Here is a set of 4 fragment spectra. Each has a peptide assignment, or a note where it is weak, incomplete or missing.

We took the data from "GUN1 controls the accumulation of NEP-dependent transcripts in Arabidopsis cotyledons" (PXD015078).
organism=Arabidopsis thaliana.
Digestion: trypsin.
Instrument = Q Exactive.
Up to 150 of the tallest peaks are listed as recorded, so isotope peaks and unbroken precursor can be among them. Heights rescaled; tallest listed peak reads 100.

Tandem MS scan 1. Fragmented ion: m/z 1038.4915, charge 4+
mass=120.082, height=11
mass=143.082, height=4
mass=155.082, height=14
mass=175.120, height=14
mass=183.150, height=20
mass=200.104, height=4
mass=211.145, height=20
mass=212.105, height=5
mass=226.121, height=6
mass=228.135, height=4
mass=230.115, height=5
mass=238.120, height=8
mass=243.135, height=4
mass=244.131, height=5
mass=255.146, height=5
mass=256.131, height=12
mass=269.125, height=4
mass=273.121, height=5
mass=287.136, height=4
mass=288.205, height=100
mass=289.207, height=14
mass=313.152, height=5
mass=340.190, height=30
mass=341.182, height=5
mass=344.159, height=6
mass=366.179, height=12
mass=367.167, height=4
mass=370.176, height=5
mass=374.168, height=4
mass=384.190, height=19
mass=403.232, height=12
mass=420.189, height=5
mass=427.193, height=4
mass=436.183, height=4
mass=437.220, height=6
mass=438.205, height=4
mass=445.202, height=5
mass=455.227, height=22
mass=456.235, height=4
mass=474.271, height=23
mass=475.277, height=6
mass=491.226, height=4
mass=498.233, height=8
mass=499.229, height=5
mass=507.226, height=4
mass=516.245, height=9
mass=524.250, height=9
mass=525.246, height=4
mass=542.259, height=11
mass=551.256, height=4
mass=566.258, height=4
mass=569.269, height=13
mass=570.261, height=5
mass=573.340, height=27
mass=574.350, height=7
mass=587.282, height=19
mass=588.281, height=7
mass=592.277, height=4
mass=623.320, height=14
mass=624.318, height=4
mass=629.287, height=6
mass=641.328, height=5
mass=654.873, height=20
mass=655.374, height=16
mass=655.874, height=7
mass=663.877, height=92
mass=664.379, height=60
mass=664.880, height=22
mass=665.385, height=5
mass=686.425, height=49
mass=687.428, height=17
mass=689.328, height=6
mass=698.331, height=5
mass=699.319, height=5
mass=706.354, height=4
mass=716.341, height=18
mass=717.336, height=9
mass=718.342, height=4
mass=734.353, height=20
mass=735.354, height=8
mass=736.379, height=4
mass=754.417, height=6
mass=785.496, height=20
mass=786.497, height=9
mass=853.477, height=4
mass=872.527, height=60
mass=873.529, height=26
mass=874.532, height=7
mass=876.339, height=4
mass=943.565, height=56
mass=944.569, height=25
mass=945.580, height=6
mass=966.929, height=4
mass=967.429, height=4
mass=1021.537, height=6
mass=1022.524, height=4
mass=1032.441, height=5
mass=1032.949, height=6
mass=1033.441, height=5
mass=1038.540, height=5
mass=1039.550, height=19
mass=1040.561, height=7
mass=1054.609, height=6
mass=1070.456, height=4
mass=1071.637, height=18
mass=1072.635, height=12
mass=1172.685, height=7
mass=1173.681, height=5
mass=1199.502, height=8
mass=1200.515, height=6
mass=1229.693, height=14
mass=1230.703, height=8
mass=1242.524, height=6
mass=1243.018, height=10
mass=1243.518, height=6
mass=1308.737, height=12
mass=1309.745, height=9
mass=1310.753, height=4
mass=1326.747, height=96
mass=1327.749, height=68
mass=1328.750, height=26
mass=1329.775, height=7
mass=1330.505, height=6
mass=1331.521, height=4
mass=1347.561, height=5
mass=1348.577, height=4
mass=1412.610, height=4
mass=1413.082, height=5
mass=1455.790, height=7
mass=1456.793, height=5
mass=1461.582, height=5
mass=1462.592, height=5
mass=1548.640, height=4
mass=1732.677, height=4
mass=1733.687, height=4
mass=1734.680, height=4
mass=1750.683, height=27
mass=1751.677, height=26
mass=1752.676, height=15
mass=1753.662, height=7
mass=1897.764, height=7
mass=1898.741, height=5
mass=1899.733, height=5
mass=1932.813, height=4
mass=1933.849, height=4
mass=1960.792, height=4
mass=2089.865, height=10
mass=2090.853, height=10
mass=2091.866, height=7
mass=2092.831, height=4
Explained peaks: 120.082 -> F immonium, 143.082 -> b2, 155.082 -> int PG, 175.120 -> y1, 183.150 -> int PL-CO, 200.104 -> int QA, 211.145 -> int PL, 212.105 -> int TQ-H2O, 226.121 -> b3-H2O, 230.115 -> int TQ, 238.120 -> int PGT-H2O, 243.135 -> int LE, 244.131 -> b3, 256.131 -> int PGT, 269.125 -> int GTQ-H2O, 273.121 -> int SGQ, 287.136 -> int GTQ, 288.205 -> y2, 289.207 -> y2+i, 313.152 -> b4-H2O, 340.190 -> int PLE, 344.159 -> int SGQA, 370.176 -> b5-H2O, 374.168 -> int TSGQ, 384.190 -> int PGTQ, 403.232 -> y3, 455.227 -> int PGTQA, 456.235 -> int PGTQA+i, 474.271 -> y4, 475.277 -> y4+i, 498.233 -> b6-H2O, 516.245 -> b6, 542.259 -> int PGTQAS, 569.269 -> b7-H2O, 570.261 -> b7-NH3, 573.340 -> y5, 587.282 -> b7, 588.281 -> b7+i, 654.873 -> y13-H2O(2+), 655.374 -> y13-H2O(2+)+i, 655.874 -> y13-H2O(2+)+2i, 663.877 -> y13(2+), 664.379 -> y13(2+)+i, 664.880 -> y13(2+)+2i, 665.385 -> y13(2+)+3i, 686.425 -> y6, 687.428 -> y6+i, 706.354 -> a8, 716.341 -> b8-H2O, 734.353 -> b8, 735.354 -> b8+i, 785.496 -> y7, 786.497 -> y7+i, 872.527 -> y8, 873.529 -> y8+i, 874.532 -> y8+2i, 943.565 -> y9, 944.569 -> y9+i, 945.580 -> y9+2i, 966.929 -> b17(2+), 967.429 -> b17(2+)+i, 1032.441 -> b18(2+), 1032.949 -> b18(2+)+i, 1229.693 -> y12, 1230.703 -> y12+i, 1242.524 -> b22(2+), 1243.018 -> b22(2+)+i, 1243.518 -> b22(2+)+2i, 1308.737 -> y13-H2O, 1309.745 -> y13-H2O+i, 1310.753 -> y13-H2O+2i, 1326.747 -> y13, 1327.749 -> y13+i, 1328.750 -> y13+2i, 1455.790 -> y14, 1456.793 -> y14+i
Peptide call: AATSGQAFPQC[+57.0215]VFDHWEMMSSDPLEPGTQASVLVADIR as its M+2 isotope
ID confidence: almost certain, 99%
Could also be: none found
Mods: carbamidomethylation on C11
Intensity explained: 73%
Bond coverage: 20 of 37
Neutral mass: 4149.937 Da (M+2 peak)
Order not shown by the fragments: S4-Q6, P9-E17, M19-D22, P23-L24, G27-Q29

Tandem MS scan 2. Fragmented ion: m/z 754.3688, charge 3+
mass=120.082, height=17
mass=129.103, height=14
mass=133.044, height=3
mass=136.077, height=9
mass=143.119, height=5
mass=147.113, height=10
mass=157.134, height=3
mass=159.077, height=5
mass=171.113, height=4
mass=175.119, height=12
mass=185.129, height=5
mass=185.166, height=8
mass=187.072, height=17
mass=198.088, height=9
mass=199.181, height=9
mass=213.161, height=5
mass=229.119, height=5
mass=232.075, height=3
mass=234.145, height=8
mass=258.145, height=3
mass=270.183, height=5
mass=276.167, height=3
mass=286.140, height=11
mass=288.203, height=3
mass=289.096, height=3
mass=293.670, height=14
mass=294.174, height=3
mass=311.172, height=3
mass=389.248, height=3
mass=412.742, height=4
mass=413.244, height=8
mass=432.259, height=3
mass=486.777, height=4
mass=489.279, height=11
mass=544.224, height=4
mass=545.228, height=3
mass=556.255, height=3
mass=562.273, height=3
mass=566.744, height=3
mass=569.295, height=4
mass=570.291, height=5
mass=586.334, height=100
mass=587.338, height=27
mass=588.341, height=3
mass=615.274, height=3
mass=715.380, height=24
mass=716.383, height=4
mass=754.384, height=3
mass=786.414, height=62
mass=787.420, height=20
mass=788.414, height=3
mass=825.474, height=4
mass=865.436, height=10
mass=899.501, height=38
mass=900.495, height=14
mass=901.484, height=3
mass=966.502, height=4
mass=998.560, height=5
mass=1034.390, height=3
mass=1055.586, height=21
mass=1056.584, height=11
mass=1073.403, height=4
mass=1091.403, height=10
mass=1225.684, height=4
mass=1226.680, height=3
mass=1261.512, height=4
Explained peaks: 133.044 -> C(cam) immonium, 143.119 -> int AV-CO, 157.134 -> int IA-CO, 159.077 -> a2, 171.113 -> int AV, 175.119 -> y1, 185.129 -> int IA, 185.166 -> int VI-CO, 187.072 -> b2, 213.161 -> int VI, 229.119 -> int VE, 232.075 -> int AC[+57.0215], 258.145 -> a3, 270.183 -> int IGV, 286.140 -> b3, 288.203 -> y2, 289.096 -> int C[+57.0215]Q, 293.670 -> y6(2+), 294.174 -> y6(2+)+i, 432.259 -> y4, 489.279 -> y5, 544.224 -> b5, 545.228 -> b5+i, 569.295 -> y6-NH3, 586.334 -> y6, 587.338 -> y6+i, 588.341 -> y6+2i, 615.274 -> b6, 715.380 -> y7, 716.383 -> y7+i, 786.414 -> y8, 787.420 -> y8+i, 899.501 -> y9, 998.560 -> y10, 1034.390 -> b9, 1055.586 -> y11, 1056.584 -> y11+i, 1073.403 -> b10-H2O, 1091.403 -> b10, 1225.684 -> y13, 1226.680 -> y13+i, 1261.512 -> b12
Peptide call: DAVEEAC[+57.0215]QMGIGVIAEPGGSIR as its M+2 isotope
ID confidence: almost certain, 99%
Could also be: none found
Mods: carbamidomethylation on C7
Intensity explained: 75%
Bond coverage: 16 of 21
Neutral mass: 2260.085 Da (M+2 peak)
Order not shown by the fragments: D1-A2, C7-M9, G19-S20

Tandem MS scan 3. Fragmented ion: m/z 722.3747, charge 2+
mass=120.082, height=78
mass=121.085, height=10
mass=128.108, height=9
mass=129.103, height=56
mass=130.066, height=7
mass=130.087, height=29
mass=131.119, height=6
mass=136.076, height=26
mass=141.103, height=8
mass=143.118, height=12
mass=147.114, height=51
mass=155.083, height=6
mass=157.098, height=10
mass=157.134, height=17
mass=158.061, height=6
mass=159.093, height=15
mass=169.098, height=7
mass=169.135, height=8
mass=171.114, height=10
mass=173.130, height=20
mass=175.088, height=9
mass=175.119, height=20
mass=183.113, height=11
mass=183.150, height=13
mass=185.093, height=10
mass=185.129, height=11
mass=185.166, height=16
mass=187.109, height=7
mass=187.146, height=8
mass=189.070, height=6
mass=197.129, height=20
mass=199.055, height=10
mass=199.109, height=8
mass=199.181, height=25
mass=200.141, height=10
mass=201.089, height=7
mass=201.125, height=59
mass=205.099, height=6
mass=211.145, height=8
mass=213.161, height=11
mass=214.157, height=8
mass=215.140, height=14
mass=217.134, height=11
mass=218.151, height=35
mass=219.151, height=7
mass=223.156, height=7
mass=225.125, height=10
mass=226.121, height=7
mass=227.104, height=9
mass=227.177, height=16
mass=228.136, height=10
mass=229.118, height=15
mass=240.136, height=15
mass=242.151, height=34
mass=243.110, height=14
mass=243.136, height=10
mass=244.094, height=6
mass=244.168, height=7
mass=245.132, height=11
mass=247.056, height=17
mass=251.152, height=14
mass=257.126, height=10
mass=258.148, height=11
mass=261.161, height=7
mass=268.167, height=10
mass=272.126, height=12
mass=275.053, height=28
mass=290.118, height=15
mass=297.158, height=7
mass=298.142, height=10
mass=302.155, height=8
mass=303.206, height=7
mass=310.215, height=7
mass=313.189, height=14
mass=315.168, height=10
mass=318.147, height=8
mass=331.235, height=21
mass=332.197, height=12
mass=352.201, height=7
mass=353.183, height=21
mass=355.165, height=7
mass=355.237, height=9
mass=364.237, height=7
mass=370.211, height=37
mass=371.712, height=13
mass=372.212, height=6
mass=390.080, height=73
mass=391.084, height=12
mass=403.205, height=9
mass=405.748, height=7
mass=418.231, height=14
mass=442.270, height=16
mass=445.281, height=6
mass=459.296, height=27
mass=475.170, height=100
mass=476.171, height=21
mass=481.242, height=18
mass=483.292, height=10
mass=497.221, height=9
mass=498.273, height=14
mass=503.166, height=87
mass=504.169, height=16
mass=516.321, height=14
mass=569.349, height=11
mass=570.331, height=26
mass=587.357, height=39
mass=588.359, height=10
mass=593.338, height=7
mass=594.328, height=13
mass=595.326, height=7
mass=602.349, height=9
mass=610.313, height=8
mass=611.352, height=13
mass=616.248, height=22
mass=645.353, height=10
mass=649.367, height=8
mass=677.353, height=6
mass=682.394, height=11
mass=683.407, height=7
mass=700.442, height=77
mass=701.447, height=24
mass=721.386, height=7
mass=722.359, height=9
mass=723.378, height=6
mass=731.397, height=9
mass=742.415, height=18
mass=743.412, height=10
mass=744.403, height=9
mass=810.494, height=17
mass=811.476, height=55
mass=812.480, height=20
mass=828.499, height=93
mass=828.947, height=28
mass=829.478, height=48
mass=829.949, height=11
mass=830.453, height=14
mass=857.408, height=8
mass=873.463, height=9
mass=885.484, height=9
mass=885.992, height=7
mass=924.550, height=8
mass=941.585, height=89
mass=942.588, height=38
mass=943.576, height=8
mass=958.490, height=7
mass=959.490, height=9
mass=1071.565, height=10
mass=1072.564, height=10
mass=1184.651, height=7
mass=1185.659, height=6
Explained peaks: 129.103 -> y1-H2O, 130.087 -> y1-NH3, 147.114 -> y1, 200.141 -> y2-H2O, 201.125 -> y2-NH3, 218.151 -> y2, 247.056 -> a2, 275.053 -> b2, 313.189 -> int QLA, 331.235 -> y3, 355.237 -> int IIQ, 370.211 -> int QLQ, 390.080 -> b3, 391.084 -> b3+i, 442.270 -> y4-NH3, 459.296 -> y4, 475.170 -> a4, 476.171 -> a4+i, 483.292 -> int IQLQ, 498.273 -> int QLQQ, 503.166 -> b4, 504.169 -> b4+i, 570.331 -> y5-NH3, 587.357 -> y5, 588.359 -> y5+i, 616.248 -> b5, 683.407 -> y6-NH3, 700.442 -> y6, 701.447 -> y6+i, 811.476 -> y7-NH3, 812.480 -> y7-NH3+i, 828.499 -> y7, 924.550 -> y8-NH3, 941.585 -> y8, 942.588 -> y8+i
Peptide call: C[+39.9949]MDIIQLQQLAK
ID confidence: about even, 50%
Could also be: C[+39.9949]MDILQLQQLAK (less likely, 25%)
Neutral mass: 1442.735 Da

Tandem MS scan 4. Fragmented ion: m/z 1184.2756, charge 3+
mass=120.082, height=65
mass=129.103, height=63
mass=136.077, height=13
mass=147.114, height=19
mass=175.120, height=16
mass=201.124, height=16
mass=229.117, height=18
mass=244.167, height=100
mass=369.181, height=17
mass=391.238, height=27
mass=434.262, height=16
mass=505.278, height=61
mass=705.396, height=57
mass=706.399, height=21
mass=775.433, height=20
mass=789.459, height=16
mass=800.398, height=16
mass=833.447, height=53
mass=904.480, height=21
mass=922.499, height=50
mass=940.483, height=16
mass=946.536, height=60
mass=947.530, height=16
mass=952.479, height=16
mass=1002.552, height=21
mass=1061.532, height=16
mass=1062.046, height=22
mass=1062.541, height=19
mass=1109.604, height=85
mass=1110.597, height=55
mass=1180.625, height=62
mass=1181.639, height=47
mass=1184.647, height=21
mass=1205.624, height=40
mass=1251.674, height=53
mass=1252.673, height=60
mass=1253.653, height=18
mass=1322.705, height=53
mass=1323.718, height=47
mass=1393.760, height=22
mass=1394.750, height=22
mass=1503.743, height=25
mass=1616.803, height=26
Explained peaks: 120.082 -> F immonium, 129.103 -> y1-H2O, 136.077 -> Y immonium, 147.114 -> y1, 201.124 -> int SI, 244.167 -> y2, 391.238 -> y3, 505.278 -> y4, 705.396 -> y6, 706.399 -> y6+i, 789.459 -> b7, 800.398 -> b14-NH3(2+), 833.447 -> y7, 946.536 -> y8, 952.479 -> b17-H2O(2+), 1002.552 -> b9, 1109.604 -> y9, 1180.625 -> y10, 1251.674 -> y11, 1252.673 -> y11+i, 1322.705 -> y12, 1323.718 -> y12+i, 1393.760 -> y13, 1503.743 -> b13, 1616.803 -> b14
Peptide call: KFETLGLNVNEEEIFASSFAAAAYLQSINFPK as its M+2 isotope
ID confidence: almost certain, 99%
Could also be: none found
Mods: none
Intensity explained: 70%
Bond coverage: 16 of 31
Neutral mass: 3549.805 Da (M+2 peak)
Order not shown by the fragments: K1-L7, N8-V9, N10-E13, F15-F19, S27-I28